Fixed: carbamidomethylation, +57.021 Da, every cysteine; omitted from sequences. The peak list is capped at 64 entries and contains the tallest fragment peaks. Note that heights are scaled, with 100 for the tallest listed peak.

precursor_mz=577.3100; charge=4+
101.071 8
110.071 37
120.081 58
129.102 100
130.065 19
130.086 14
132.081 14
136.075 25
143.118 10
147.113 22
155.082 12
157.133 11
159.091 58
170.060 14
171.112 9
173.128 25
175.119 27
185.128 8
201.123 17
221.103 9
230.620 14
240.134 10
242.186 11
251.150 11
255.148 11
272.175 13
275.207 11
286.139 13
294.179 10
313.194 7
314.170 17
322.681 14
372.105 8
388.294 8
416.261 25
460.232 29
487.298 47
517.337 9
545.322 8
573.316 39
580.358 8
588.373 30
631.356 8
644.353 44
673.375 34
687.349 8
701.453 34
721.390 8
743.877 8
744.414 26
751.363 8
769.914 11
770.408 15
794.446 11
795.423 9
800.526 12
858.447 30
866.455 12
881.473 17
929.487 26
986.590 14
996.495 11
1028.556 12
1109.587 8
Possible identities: {"WLM(+15.99)HLAPGFKLDHAWAGIAR": "90%"}
Modified residues: oxidation on M3 | Intensity explained: 31% | Backbone bonds with an ion: 10 of 19 | Organism: Homo sapiens | Observed mass: 2305.211 Da
Assigned peaks: 110.071 -> Imm-H | 120.081 -> Imm-F | 159.091 -> Imm-W | 175.119 -> y1 | 272.175 -> a2 | 416.261 -> y4 | 487.298 -> y5 | 673.375 -> y6 | 721.390 -> y13++ | 744.414 -> y7 | 769.914 -> y14++ | 881.473 -> y8 | 996.495 -> y9 | 1109.587 -> y10

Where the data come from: The specimen is from Homo sapiens. Recorded for this sample: material: primary fibroblasts; treatment: interleukin 1-beta; extract: cytoplasmic fraction; method: Q Exactive, data-dependent, label-free. The proteins underwent trypsin digestion. Fragmented by HCD.